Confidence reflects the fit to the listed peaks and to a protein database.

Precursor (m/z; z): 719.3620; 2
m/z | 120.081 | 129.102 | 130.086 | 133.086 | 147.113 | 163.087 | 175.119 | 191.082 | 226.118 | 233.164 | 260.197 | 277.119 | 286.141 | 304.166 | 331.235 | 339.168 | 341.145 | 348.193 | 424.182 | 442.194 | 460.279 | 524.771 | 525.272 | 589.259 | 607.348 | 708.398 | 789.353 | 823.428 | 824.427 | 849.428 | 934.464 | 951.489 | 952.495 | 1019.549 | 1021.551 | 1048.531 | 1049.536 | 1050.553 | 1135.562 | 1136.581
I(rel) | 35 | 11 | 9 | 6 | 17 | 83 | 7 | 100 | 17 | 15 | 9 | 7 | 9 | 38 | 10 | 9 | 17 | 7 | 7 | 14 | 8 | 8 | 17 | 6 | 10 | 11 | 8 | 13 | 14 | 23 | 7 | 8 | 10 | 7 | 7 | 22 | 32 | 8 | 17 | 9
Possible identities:
1. (+42.01)-FLSPQDTFEALK (confidence 0.90)
Mods: acetylation on the N-terminus
Formula: C67H100N14O21
Calculated monoisotopic mass: 1436.7187 Da
Intensity explained: 33%
Cleavages seen: 10 of 11
Organism: Homo sapiens
Observed mass: 1436.709 Da
Order not shown by the fragments: F1-L2
Assignments: y1+ = 147.113, y2+ = 260.197, y3+ = 331.235, y4+ = 460.279, y5+ = 607.348, y6+ = 708.398, y7+ = 823.428, y8+ = 951.489, y9+ = 1048.531, y9++ = 524.771, y10+ = 1135.562, y1-H2O+ = 129.102, y1-NH3+ = 130.086, y8-NH3+ = 934.464, internal-PQD = 341.145, internal-PQDT = 442.194, F immonium = 120.081

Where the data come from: Species of origin: Homo sapiens. Conditions of this sample: clinical group: histologically normal; time: adult; material: monocytes; extract: basic reversed-phase peptide fractionation; method: basic reversed-phase fractionation, LTQ Orbitrap Elite; fraction: 21. The digesting enzyme was trypsin. Which fragmentation method? HCD.